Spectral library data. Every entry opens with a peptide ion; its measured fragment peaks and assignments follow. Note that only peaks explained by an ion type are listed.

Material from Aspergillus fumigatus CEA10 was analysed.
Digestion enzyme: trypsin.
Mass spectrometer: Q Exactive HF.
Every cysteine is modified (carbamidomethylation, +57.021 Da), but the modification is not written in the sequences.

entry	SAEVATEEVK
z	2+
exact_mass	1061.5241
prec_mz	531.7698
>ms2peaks
129.10; 53% (y1-H2O+)
131.08; 100% (a2+)
147.11; 20% (y1+)
159.08; 73% (b2+)
246.18; 16% (y2+)
288.12; 28% (b3+)
605.31; 15% (y5+)
676.35; 20% (y6+)
$$$$
Confidence: 99%